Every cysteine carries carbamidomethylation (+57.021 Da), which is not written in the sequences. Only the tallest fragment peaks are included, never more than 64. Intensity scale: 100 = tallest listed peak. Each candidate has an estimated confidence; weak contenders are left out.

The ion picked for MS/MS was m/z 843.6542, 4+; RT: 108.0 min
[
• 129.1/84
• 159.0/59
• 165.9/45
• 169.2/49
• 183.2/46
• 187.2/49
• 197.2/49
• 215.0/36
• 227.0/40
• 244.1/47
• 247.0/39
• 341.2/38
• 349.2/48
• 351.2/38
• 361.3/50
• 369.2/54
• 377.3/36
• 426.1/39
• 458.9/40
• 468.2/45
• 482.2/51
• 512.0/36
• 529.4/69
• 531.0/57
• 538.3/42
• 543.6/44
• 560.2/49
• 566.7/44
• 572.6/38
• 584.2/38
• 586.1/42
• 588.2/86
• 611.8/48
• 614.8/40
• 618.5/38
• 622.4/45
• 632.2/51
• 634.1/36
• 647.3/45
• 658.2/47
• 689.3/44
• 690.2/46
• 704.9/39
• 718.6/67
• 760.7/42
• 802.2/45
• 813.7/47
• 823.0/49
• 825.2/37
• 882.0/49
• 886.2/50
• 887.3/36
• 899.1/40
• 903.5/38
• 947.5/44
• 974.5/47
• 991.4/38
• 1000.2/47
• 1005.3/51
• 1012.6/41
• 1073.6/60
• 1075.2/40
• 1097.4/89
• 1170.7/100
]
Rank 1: KKGSGEDDEEETETT[+79.9663]PTSTVPVATIAQETLK
Assignment confidence: 0.35
Not ruled out: KKGSGEDDEEETETTPTS[+79.9663]TVPVATIAQETLK 0.10; KKGSGEDDEEETET[+79.9663]TPTSTVPVATIAQETLK 0.10; KKGSGEDDEEET[+79.9663]ETTPTSTVPVATIAQETLK 0.10
The fragments leave the site open.
Matched peaks (first sequence): 361.3 = y3+, 618.5 = y5+, 689.3 = y6+, 903.5 = y8+, 974.5 = y9+, 1073.6 = y10+, 1170.7 = y11+, 538.3 = b10++, 129.1 = y1-H2O+ or b2++

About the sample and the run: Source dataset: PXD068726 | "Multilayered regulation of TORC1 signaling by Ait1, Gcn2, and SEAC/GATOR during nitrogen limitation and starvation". The sample material stems from Saccharomyces cerevisiae. Enzymatic digestion was performed using trypsin. The mass spectrometer used for acquisition was Orbitrap Fusion Lumos. Fragment tolerance: 0.5 m/z.